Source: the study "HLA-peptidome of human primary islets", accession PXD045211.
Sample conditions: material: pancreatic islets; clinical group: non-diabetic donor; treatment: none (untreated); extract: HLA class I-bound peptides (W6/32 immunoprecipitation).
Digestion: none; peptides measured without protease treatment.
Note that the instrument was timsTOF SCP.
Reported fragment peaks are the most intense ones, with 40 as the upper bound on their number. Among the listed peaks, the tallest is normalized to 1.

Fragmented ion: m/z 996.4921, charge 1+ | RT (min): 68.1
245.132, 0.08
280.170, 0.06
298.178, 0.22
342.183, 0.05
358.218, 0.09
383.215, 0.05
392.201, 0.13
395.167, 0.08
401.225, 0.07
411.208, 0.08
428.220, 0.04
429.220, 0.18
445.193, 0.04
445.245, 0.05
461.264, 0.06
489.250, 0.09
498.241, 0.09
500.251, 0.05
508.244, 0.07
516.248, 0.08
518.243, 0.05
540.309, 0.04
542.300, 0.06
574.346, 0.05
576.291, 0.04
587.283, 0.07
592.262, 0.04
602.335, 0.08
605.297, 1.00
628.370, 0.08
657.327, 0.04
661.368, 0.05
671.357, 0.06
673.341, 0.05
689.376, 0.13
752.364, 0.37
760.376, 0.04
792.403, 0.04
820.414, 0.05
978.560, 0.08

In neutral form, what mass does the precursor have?
From (m/z − 1.00728) × 1 we get 995.485 Da.

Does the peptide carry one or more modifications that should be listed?
No.

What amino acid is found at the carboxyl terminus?
Residue: alanine (A).

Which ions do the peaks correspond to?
{"y4": 395.167, "y5": 508.244, "y6": 605.297, "y7": 752.364, "b2": 245.132, "b3": 392.201, "b4": 489.250, "b5": 602.335, "b6": 689.376, "b7": 820.414, "y6-18": 587.283, "b6-18": 671.357, "a4": 461.264, "a5": 574.346, "a6": 661.368, "int PIS-18": 280.170, "int PIS": 298.178, "int LFP": 358.218, "int PISM": 429.220, "int FPIS": 445.245, "int PISMS": 516.248}

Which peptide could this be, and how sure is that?
MLFPISMSA (prob. 99%)

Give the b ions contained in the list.
b2, b3, b4, b5, b6 and b7.